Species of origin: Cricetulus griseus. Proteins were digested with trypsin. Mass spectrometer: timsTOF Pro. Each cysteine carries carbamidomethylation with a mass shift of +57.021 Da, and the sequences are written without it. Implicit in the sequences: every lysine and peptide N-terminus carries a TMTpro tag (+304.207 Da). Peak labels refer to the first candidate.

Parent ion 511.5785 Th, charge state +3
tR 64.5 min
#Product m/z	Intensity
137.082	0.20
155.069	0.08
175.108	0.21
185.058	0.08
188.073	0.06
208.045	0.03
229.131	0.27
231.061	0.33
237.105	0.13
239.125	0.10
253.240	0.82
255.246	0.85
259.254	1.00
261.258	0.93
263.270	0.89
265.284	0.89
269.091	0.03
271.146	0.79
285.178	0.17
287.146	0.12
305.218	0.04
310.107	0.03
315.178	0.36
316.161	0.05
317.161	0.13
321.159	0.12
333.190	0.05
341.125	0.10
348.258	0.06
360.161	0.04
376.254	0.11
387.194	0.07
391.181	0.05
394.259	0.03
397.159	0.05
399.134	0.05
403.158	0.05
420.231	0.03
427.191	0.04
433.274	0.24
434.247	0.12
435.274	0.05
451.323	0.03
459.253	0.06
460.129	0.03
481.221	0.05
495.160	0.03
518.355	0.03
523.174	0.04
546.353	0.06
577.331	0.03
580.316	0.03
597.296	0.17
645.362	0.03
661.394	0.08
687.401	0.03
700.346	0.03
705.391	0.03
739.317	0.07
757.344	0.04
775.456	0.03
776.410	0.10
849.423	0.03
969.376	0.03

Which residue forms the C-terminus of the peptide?
It is arginine (R).

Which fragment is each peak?
333.190 [y3 +SAR]; 597.296 [y5 +YT]; 757.344 [y6 +C]; 376.254 [b1 +A]; 433.274 [b2 +G]; 546.353 [b3 +I]; 661.394 [b4 +D]; 776.410 [b5 +D]; 229.131 [y2-NH3]; 315.178 [y3-H2O]; 316.161 [y3-NH3]; 739.317 [y6-H2O]; 969.376 [y8-H2O]; 348.258 [a1]; 518.355 [a3]; 305.218 [cleaved tag]

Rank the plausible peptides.
AGIDDCYTSAR
Posterior probability: 0.90